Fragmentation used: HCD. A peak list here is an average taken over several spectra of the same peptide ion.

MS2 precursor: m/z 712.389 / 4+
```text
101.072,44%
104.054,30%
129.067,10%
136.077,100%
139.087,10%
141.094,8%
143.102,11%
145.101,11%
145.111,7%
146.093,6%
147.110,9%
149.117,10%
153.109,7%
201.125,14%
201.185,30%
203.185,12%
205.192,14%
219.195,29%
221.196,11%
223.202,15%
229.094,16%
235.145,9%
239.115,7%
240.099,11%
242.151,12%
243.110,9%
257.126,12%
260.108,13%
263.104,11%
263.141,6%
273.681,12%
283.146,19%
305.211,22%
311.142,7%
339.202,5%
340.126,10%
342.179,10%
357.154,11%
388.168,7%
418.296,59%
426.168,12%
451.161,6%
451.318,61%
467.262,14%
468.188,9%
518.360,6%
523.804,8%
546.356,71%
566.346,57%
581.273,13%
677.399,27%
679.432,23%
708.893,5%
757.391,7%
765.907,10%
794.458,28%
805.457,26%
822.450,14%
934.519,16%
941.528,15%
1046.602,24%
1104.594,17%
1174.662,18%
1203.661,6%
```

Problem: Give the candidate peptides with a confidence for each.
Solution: [iTRAQ8plex]-LQMQQLQQNNIVYFDLDK[iTRAQ8plex]
Match probability: 0.99

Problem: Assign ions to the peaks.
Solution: imm Q at 101.072, imm M at 104.054, imm Y at 136.077, int. NN at 229.094, int. VY-CO at 235.145, int. QL at 242.151, int. QN at 243.110, int. QQ at 257.126, int. QM at 260.108, int. FD at 263.104, int. VY at 263.141, int. YF-CO at 283.146, intact tag at 305.211, int. YF at 311.142, int. NNI at 342.179, int. QNN at 357.154, int. QMQ at 388.168, b1 at 418.296, int. YFD at 426.168, y1 at 451.318, a2 at 518.360, b2 at 546.356, y2 at 566.346, b3 at 677.399, y3 at 679.432, y4 at 794.458, b4 at 805.457, y5 at 941.528, b6 at 1046.602, y6 at 1104.594, b7 at 1174.662, y7 at 1203.661

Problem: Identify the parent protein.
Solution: Peptidoglycan-associated lipoprotein (pal, P0A912), residues 60 to 77.